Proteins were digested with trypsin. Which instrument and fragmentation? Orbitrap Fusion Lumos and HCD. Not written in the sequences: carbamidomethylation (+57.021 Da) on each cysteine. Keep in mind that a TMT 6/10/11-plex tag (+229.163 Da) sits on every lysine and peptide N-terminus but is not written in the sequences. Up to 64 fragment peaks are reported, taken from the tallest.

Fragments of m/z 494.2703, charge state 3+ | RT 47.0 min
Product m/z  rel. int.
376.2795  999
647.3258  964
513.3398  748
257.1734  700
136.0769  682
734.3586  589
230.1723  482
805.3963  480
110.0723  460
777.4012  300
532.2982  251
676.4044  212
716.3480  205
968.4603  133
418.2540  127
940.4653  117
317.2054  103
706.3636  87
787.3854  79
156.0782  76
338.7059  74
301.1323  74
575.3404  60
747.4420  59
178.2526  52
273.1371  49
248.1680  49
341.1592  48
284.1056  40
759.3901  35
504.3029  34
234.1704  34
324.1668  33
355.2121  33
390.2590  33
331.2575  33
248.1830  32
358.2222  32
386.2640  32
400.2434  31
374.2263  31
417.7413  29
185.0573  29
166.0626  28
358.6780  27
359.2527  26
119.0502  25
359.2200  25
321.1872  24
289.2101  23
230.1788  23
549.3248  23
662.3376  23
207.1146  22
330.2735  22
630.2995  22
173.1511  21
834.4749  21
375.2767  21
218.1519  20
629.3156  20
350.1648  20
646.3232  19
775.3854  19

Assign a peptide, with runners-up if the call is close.
#1 STNDSAYHK (confidence 0.99)

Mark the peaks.
110.0723 imm H, 136.0769 imm Y, 230.1723 tag ion, 257.1734 y2^2, 273.1371 internal-YH-CO, 289.2101 a1, 301.1323 internal-YH, 317.2054 b1, 338.7059 y3^2, 359.2527 y1-NH3, 374.2263 y4^2, 376.2795 y1, 390.2590 a2, 400.2434 b2-H2O, 417.7413 y5^2, 418.2540 b2, 504.3029 a3, 513.3398 y2, 532.2982 b3, 629.3156 b4-H2O, 630.2995 b4-NH3, 647.3258 b4, 676.4044 y3, 706.3636 a5, 716.3480 b5-H2O, 734.3586 b5, 747.4420 y4, 777.4012 a6, 787.3854 b6-H2O, 805.3963 b6, 834.4749 y5, 940.4653 a7, 968.4603 b7

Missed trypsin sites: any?
Missed cleavages: none.

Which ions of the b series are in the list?
b1, b2, b3, b4, b5, b6 and b7.